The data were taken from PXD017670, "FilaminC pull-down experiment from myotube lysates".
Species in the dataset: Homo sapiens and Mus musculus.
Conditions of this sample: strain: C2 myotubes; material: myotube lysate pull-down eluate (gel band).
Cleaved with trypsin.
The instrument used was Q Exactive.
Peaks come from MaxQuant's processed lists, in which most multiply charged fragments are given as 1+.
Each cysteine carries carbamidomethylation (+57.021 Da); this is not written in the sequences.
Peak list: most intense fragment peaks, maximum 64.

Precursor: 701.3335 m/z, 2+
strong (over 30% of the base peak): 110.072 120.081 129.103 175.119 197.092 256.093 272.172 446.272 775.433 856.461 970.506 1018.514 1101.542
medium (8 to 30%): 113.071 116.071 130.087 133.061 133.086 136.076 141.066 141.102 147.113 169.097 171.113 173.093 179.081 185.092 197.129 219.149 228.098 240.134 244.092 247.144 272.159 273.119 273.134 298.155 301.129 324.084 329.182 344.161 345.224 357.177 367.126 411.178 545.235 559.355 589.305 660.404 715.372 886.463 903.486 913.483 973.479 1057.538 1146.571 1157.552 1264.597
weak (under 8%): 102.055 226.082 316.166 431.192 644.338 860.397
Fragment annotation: y1 = 175.119 | y3 = 345.224 | y4 = 446.272 | y5 = 559.355 | y6 = 660.404 | y7 = 775.433 | y8 = 903.486 | y9 = 1018.514 | y10 = 1146.571 | b1 = 141.066 | b2 = 256.093 | y8-NH3 = 886.463 | b3-NH3 = 367.126 | a1 = 113.071 | a2 = 228.098 | internal ITG = 272.159
Peptide call: (+26)-NDQDQDTITGLR [leaning, 80%]
Neutral mass: 1400.652 Da